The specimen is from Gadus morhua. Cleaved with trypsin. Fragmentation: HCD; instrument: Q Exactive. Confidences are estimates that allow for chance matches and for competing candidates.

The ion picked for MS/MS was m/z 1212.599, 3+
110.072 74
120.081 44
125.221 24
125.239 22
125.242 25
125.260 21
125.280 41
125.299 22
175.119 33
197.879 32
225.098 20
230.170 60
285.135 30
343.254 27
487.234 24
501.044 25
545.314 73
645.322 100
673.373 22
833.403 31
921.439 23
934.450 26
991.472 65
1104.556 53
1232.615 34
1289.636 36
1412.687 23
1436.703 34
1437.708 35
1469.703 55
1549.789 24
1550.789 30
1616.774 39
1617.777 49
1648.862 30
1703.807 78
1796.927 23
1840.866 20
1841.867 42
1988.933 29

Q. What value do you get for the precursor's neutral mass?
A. 3634.775 Da, i.e. (m/z − 1.00728) × 3.

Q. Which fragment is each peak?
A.
- 1703.807: y(17)
- 110.072: immonium H
- 545.314: b(3)
- 991.472: b(7)
- 230.170: whole tag
- 1469.703: y(15)
- 1104.556: b(8)
- 1617.777: y(16)+i
- 120.081: immonium F
- 1841.867: y(18)+i
- 1616.774: y(16)
- 1289.636: b(10)
- 1437.708: b(11)+i
- 1232.615: b(9)
- 1436.703: b(11)
- 175.119: y(1)
- 833.403: b(5)
- 285.135: int. FH
- 1648.862: b(13)
- 1550.789: b(12)+i
- 343.254: b(1)
- 934.450: b(6)
- 1549.789: b(12)
- 1412.687: y(14)
- 673.373: b(4)
- 225.098: int. HS
- 1840.866: y(18)

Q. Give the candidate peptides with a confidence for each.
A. [+229.1629]-LSDQC[+57.0215]TGLQGFLVFHSFGGGTGSGFTSLLMER, firm

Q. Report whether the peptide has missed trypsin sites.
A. Missed sites: 0.

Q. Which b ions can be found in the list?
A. b1, b3, b4, b5, b6, b7, b8, b9, b10, b11, b12 and b13.